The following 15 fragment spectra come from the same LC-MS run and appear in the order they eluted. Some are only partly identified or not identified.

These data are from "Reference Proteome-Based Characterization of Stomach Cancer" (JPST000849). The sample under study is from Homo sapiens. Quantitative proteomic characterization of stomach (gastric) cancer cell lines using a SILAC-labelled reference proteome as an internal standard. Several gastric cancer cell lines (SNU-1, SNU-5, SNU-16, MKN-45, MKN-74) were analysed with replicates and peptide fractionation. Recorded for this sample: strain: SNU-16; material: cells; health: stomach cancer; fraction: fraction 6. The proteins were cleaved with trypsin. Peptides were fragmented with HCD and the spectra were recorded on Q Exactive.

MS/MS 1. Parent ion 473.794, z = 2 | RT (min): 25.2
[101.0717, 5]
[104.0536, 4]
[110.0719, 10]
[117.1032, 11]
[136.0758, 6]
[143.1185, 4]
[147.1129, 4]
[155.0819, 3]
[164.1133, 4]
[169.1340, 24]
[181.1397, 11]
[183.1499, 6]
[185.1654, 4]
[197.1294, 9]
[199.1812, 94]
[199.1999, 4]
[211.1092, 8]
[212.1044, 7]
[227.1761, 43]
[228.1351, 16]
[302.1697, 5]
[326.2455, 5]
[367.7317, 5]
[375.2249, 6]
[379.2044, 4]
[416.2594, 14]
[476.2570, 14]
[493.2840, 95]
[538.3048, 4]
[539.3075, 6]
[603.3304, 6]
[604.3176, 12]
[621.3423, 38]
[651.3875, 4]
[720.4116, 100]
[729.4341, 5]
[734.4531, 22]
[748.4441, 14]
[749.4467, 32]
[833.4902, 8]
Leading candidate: LIVQPNTR[Label:13C(6)]
Reliability: 0.99
Explained intensity: 71%; Bond coverage: 5 of 7; Protein's organism: Homo sapiens; Order not fixed by the main ion series: P5-T7
Annotation:
ion	m/z
imm(Q)	101.0717
y1-NH3	164.1133
y1	181.1397
a2	199.1812
PN internal	212.1044
b2	227.1761
VQ internal	228.1351
y5-H2O^2	302.1697
b3	326.2455
y3-NH3	379.2044
y4-NH3	476.2570
y4	493.2840
y5-H2O	603.3304
y5-NH3	604.3176
y5	621.3423
y6	720.4116
b7-H2O	748.4441
y7	833.4902

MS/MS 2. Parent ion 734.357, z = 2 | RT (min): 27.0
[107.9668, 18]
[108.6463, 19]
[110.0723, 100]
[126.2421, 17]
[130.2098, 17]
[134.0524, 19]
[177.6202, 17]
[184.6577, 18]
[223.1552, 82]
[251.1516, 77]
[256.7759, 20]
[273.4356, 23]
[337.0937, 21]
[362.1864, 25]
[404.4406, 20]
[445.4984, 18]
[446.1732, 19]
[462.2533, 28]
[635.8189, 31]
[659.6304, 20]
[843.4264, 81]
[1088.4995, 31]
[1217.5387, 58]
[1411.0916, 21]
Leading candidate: HLEMNPHFGSHR[Label:13C(6)]
Reliability: 0.80
Annotation:
ion	m/z
imm(H)	110.0723
a2	223.1552
b2	251.1516
b3-H2O	362.1864
y4	462.2533
y7	843.4264
y9	1088.4995
y10	1217.5387

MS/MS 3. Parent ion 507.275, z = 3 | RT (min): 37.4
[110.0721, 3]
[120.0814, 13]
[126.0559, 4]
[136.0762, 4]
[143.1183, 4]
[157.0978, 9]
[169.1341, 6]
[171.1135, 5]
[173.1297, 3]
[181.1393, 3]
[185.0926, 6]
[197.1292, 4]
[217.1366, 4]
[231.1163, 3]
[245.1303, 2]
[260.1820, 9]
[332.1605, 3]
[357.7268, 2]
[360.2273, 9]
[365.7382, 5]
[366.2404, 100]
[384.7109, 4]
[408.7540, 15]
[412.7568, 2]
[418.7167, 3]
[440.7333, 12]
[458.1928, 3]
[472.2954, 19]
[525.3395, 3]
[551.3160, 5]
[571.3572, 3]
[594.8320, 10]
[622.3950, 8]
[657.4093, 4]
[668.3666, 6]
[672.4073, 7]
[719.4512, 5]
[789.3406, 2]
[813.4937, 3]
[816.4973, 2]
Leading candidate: SPFSGPTDPR[Label:13C(6)]PPPR[Label:13C(6)]
Reliability: 0.85
Explained intensity: 60%; Bond coverage: 6 of 13; Protein's organism: Homo sapiens; Order not fixed by the main ion series: S1-P2, G5-D8, P9-R10
Annotation:
ion	m/z
imm(F)	120.0814
a2	157.0978
y1	181.1393
b2	185.0926
PF internal	245.1303
y2-H2O	260.1820
b3	332.1605
y6-NH3^2	357.7268
y6^2	366.2404
y4	472.2954
y10^2	551.3160
y11^2	594.8320
y12^2	668.3666
b8	789.3406

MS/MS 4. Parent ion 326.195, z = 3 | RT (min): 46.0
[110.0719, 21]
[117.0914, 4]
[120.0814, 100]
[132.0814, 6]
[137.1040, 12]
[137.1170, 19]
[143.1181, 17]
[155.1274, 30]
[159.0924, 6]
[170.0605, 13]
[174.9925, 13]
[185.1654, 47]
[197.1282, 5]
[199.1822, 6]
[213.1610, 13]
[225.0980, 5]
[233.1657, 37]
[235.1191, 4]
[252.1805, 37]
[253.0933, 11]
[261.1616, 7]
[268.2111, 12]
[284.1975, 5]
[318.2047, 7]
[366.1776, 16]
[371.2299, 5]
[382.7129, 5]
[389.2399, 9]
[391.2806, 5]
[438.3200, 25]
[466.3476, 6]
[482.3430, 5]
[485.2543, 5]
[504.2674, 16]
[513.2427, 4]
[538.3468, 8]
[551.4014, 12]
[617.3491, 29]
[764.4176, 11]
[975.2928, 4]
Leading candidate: VLFLDHPK[Label:13C(6)15N(2)]
Reliability: 0.99
Explained intensity: 70%; Bond coverage: 6 of 7; Protein's organism: Homo sapiens; Order not fixed by the main ion series: V1-L2
Annotation:
ion	m/z
imm(H)	110.0719
imm(F)	120.0814
y1-H2O	137.1170
y1	155.1274
a2	185.1654
b2	213.1610
DH-CO internal	225.0980
LF-CO internal	233.1657
HP internal	235.1191
y2	252.1805
DH internal	253.0933
LF internal	261.1616
LDH internal	366.1776
y3-H2O	371.2299
y6^2	382.7129
y3	389.2399
y4	504.2674
y5	617.3491
y6	764.4176

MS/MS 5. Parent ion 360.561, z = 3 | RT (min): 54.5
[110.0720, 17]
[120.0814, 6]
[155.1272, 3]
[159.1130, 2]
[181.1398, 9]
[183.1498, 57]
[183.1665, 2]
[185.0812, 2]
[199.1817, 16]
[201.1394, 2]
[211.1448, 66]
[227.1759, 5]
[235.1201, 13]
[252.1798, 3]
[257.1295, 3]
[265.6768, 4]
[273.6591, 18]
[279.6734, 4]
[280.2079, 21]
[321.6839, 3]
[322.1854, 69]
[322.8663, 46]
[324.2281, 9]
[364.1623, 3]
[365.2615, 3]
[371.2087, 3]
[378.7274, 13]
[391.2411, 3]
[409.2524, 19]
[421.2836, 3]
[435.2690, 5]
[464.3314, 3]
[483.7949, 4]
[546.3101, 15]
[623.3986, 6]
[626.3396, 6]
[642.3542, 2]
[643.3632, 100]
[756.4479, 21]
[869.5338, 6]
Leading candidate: LPLLPHEVR[Label:13C(6)]
Reliability: 0.99
Explained intensity: 91%; Bond coverage: 8 of 8; Protein's organism: Homo sapiens; Order not fixed by the main ion series: none
Annotation:
ion	m/z
imm(H)	110.0720
y1	181.1398
a2	183.1498
LL-CO internal	199.1817
b2	211.1448
LL internal	227.1759
PH internal	235.1201
y4^2	273.6591
y2	280.2079
y5^2	322.1854
y8^3	322.8663
b3	324.2281
PHE internal	364.1623
y6^2	378.7274
y3-H2O	391.2411
y3	409.2524
PLLP internal	421.2836
y7^2	435.2690
y8^2	483.7949
y4	546.3101
y5-NH3	626.3396
y5	643.3632
y6	756.4479
y7	869.5338

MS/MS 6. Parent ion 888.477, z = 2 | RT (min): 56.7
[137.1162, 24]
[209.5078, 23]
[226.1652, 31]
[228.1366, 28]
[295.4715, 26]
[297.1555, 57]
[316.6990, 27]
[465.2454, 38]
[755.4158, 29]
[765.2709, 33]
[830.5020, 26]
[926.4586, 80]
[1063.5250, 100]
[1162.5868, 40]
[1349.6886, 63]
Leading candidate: AGVSISVVHGNLSEEAAK[Label:13C(6)15N(2)]
Reliability: 0.90
Explained intensity: 62%; Bond coverage: 6 of 17; Protein's organism: Homo sapiens; Order not fixed by the main ion series: A1-V3, S4-V7, G10-N11, L12-A16, A17-K18
Annotation:
ion	m/z
y1-H2O	137.1162
y2	226.1652
b3	228.1366
b4-H2O	297.1555
y7	755.4158
y9	926.4586
y10	1063.5250
y11	1162.5868

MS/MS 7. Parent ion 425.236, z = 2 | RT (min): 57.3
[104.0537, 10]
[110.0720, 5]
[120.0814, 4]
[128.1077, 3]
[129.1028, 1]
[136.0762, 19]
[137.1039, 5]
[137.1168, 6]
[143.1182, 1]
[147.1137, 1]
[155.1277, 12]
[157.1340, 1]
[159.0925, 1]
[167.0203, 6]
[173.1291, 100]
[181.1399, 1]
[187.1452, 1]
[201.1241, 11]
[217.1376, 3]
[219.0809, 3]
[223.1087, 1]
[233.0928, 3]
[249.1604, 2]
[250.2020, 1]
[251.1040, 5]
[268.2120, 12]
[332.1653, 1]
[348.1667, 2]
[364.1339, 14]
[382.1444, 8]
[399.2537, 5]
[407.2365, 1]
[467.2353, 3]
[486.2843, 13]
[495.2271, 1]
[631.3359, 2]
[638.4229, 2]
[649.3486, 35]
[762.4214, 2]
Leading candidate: SLYSMIK[Label:13C(6)15N(2)]
Reliability: 0.99
Explained intensity: 85%; Bond coverage: 5 of 6; Order not fixed by the main ion series: S1-L2
Annotation:
ion	m/z
imm(M)	104.0537
imm(Y)	136.0762
y1-H2O	137.1168
y1	155.1277
a2	173.1291
b2	201.1241
SM internal	219.0809
YS-CO internal	223.1087
YS-H2O internal	233.0928
y2-H2O	250.2020
YS internal	251.1040
y2	268.2120
SMI internal	332.1653
YSM-H2O internal	364.1339
YSM internal	382.1444
y3	399.2537
y4	486.2843
LYSM internal	495.2271
y5-H2O	631.3359
y5	649.3486

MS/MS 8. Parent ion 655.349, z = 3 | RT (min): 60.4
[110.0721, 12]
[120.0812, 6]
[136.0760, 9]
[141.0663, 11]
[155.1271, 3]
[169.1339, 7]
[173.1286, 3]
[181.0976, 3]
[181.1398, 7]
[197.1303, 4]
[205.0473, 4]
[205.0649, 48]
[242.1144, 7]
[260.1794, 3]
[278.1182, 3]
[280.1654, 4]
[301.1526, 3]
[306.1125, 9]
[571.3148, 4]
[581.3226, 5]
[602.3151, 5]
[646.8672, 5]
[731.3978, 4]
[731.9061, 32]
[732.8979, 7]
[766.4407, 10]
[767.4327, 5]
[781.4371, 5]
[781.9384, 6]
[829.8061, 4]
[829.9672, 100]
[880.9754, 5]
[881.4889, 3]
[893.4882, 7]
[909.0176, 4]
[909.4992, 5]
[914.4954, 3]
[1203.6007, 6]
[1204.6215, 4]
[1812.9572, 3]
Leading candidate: M[Oxidation]GTPVPR[Label:13C(6)]PPQDMGQIGVR[Label:13C(6)]
Reliability: 0.90
Explained intensity: 67%; Bond coverage: 7 of 17; Protein's organism: Homo sapiens; Order not fixed by the main ion series: M1-G2, P6-R7, P8-D11, M12-V17
Annotation:
ion	m/z
b2-CH4SO	141.0663
PV-CO internal	169.1339
y1	181.1398
PV internal	197.1303
b2	205.0649
b3-CH4SO	242.1144
a3	278.1182
b3	306.1125
y11^2	602.3151
y13^2	731.9061
y7	766.4407
y14^2	781.4371
y14^2+i	781.9384
y15^2	829.9672

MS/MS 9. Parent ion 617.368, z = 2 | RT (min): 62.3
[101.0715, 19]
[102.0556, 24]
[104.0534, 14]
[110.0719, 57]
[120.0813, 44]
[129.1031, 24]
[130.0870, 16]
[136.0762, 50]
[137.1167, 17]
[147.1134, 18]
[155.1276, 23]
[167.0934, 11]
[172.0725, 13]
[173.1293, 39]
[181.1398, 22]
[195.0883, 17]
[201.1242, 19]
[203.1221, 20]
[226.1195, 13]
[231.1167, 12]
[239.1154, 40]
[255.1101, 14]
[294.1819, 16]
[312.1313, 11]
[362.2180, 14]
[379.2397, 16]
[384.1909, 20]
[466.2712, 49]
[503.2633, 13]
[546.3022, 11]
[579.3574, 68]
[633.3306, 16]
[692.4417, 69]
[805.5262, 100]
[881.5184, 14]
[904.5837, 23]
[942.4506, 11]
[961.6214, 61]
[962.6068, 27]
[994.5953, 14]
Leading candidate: NGTGVLILSPTR[Label:13C(6)]
Reliability: 0.99
Explained intensity: 48%; Bond coverage: 9 of 11; Protein's organism: Homo sapiens; Order not fixed by the main ion series: N1-G2, P10-T11
Annotation:
ion	m/z
b2	172.0725
LS-CO internal	173.1293
y1	181.1398
LS internal	201.1242
b3-H2O	255.1101
b4-H2O	312.1313
y3-NH3	362.2180
y3	379.2397
y4	466.2712
y5	579.3574
y6	692.4417
y7	805.5262
y8	904.5837
y9	961.6214

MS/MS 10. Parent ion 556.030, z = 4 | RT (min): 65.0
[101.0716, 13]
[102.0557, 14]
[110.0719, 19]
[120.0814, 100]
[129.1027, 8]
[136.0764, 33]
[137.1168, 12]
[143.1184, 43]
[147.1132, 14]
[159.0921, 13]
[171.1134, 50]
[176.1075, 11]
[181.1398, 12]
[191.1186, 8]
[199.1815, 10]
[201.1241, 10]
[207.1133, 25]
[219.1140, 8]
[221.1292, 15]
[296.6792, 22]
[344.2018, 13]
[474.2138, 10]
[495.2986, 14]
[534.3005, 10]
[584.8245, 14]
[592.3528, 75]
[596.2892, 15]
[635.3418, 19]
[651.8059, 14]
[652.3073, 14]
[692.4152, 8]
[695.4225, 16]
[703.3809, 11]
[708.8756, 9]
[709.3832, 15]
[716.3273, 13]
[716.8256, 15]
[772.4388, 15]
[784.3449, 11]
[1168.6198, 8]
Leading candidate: SFFHQHYLGGQEPTPSNIR[Label:13C(6)]
Reliability: 0.90
Explained intensity: 66%; Bond coverage: 6 of 18; Protein's organism: Homo sapiens; Order not fixed by the main ion series: S1-Y7, L8-Q11, P13-T14, S16-I18
Annotation:
ion	m/z
imm(Q)	101.0716
imm(E)	102.0557
imm(H)	110.0719
imm(F)	120.0814
imm(Y)	136.0764
LG-CO internal	143.1184
LG internal	171.1134
y1	181.1398
a2	207.1133
y5^2	296.6792
b7^2	474.2138
y4	495.2986
y5	592.3528
b11^2	651.8059
b11^2+i	652.3073
b12^2	716.3273
b12^2+i	716.8256
y7-H2O	772.4388

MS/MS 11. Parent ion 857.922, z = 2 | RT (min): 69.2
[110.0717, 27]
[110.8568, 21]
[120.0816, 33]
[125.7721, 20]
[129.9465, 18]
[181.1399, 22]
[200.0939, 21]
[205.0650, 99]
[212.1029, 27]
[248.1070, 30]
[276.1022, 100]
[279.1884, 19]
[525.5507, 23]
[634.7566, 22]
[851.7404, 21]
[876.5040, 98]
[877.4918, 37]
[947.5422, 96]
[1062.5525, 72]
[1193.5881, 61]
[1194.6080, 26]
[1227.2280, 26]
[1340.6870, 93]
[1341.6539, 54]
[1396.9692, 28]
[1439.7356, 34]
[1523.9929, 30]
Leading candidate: M[Oxidation]GAVFMDAPVSGGVGAAR[Label:13C(6)]
Reliability: 0.90
Explained intensity: 55%; Bond coverage: 6 of 17; Protein's organism: Homo sapiens; Order not fixed by the main ion series: M1-G2, F5-D7, P9-A17
Annotation:
ion	m/z
imm(F)	120.0816
y1	181.1399
b2	205.0650
b3-CH4SO	212.1029
a3	248.1070
b3	276.1022
y10	876.5040
y11	947.5422
y14	1340.6870
y15	1439.7356

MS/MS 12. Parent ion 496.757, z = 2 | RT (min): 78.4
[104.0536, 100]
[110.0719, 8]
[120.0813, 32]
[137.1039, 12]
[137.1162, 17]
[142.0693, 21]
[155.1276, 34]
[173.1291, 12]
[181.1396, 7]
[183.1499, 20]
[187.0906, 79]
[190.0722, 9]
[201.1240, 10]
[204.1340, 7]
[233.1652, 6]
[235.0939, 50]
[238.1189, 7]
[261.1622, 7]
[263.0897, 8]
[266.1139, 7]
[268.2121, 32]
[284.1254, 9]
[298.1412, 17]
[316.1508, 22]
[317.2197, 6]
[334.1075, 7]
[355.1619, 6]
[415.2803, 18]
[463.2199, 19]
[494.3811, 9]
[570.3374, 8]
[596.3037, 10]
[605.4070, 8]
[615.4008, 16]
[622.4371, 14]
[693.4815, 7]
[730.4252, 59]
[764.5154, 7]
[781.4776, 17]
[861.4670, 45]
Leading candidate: MMDSLFLK[Label:13C(6)15N(2)]
Reliability: 0.99
Explained intensity: 65%; Bond coverage: 6 of 7; Protein's organism: Homo sapiens; Order not fixed by the main ion series: S4-L5
Annotation:
ion	m/z
imm(M)	104.0536
imm(F)	120.0813
y1-H2O	137.1162
y1	155.1276
SL-CO internal	173.1291
SL internal	201.1240
LF-CO internal	233.1652
a2	235.0939
LF internal	261.1622
b2	263.0897
y2	268.2121
DSL-H2O internal	298.1412
DSL internal	316.1508
MDS internal	334.1075
y3	415.2803
DSLF internal	463.2199
y5	615.4008
y6	730.4252
y7	861.4670

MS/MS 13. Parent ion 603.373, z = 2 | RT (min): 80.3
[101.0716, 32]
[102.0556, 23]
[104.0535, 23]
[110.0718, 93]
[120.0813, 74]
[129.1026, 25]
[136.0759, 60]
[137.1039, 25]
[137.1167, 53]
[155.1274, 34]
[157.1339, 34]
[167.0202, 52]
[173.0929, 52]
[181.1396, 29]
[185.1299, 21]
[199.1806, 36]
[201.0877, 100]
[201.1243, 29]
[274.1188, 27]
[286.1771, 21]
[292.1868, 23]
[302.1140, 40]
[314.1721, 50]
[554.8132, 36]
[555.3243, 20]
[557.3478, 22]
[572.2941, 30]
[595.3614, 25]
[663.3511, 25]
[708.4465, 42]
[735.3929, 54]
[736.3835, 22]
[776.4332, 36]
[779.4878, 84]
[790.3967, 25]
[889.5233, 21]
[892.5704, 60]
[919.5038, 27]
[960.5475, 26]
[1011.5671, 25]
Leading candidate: AEILALQQALK[Label:13C(6)15N(2)]
Reliability: 0.99
Explained intensity: 37%; Bond coverage: 6 of 10; Protein's organism: Homo sapiens; Order not fixed by the main ion series: A1-E2, Q7-L10
Annotation:
ion	m/z
imm(Q)	101.0716
imm(E)	102.0556
y1-H2O	137.1167
y1	155.1274
a2	173.0929
b2	201.0877
a3	286.1771
b3	314.1721
y5	595.3614
y6	708.4465
y7	779.4878
y8	892.5704

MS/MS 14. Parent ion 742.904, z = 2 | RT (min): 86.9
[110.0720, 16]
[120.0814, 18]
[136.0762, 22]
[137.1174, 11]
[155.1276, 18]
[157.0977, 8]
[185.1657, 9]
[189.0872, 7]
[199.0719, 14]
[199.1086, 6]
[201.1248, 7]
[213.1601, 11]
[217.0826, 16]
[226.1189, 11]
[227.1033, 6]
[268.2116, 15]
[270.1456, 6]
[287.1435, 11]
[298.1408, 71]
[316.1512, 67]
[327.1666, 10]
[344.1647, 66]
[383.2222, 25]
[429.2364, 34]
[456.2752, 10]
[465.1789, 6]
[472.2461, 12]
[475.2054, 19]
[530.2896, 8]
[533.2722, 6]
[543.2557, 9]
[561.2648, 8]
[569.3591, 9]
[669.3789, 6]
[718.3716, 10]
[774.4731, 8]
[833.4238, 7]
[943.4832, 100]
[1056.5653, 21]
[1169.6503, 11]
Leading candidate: DTVLLPQTSFPMK[Label:13C(6)15N(2)]
Reliability: 0.99
Explained intensity: 68%; Bond coverage: 8 of 12; Protein's organism: Homo sapiens; Order not fixed by the main ion series: D1-T2, P6-Q7, T8-S9, P11-M12
Annotation:
ion	m/z
imm(F)	120.0814
y1-H2O	137.1174
y1	155.1276
VL-CO internal	185.1657
a2	189.0872
b2-H2O	199.0719
TV internal	201.1248
VL internal	213.1601
b2	217.0826
PQ internal	226.1189
b3-H2O	298.1408
b3	316.1512
PQT internal	327.1666
y3	383.2222
b4	429.2364
y8^2	472.2461
y4	530.2896
PQTSF internal	561.2648
y6	718.3716
y8	943.4832
y9	1056.5653
y10	1169.6503

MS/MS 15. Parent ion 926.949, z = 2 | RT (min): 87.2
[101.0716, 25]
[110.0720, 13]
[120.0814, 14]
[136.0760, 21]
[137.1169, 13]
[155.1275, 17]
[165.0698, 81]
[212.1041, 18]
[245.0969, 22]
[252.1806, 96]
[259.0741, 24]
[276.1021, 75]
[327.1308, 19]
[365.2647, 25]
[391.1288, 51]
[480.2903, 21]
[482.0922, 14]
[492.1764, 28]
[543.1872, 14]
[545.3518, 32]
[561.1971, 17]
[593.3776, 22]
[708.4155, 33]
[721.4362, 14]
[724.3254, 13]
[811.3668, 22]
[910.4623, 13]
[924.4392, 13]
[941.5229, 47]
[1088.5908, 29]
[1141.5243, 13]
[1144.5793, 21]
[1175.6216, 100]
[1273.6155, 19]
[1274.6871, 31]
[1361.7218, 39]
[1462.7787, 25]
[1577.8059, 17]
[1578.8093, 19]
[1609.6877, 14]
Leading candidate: M[Oxidation]QDTSVSFGYQLDLPK[Label:13C(6)15N(2)]
Reliability: 0.99
Explained intensity: 71%; Bond coverage: 13 of 15; Protein's organism: Homo sapiens; Order not fixed by the main ion series: M1-Q2, G9-Y10
Annotation:
ion	m/z
imm(Q)	101.0716
imm(F)	120.0814
imm(Y)	136.0760
y1-H2O	137.1169
y1	155.1275
b2-CH4SO	212.1041
y2	252.1806
b2-NH3	259.0741
b2	276.1021
b3-CH4SO	327.1308
y3	365.2647
b3	391.1288
y4	480.2903
b4	492.1764
b5-H2O	561.1971
y5	593.3776
y6	721.4362
y8	941.5229
y9	1088.5908
y10	1175.6216
y11	1274.6871
y12	1361.7218
y13	1462.7787
y14	1577.8059
y14+i	1578.8093